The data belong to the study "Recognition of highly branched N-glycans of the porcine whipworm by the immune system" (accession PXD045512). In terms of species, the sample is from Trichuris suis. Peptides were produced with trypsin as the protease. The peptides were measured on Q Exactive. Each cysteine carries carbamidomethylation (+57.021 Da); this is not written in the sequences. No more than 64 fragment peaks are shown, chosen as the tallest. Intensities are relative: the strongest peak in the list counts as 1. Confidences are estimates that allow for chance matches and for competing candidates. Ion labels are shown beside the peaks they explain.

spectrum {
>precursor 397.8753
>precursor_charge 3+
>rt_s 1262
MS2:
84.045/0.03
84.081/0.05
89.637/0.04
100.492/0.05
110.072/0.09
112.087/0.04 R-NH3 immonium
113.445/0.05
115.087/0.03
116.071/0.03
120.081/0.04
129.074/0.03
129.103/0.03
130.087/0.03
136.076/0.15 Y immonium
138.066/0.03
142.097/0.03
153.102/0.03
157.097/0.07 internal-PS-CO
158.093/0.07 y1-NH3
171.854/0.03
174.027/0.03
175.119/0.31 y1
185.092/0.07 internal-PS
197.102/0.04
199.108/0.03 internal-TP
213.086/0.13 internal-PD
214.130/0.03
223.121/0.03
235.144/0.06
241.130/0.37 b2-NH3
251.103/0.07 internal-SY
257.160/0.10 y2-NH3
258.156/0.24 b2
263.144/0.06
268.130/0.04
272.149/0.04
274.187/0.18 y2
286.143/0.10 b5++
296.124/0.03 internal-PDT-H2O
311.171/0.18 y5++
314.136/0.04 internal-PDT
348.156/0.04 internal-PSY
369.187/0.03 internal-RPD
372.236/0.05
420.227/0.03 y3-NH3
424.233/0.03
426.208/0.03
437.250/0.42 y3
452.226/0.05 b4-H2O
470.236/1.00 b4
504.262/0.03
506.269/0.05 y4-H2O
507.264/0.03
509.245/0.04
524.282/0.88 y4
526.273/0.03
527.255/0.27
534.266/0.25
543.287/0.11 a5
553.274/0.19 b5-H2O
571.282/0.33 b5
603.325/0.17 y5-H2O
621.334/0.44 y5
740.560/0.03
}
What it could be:
1. TRPDTPSYVR, probability 99%
PTMs: none
Calculated monoisotopic mass: 1190.6044 Da
Error: -0.3 ppm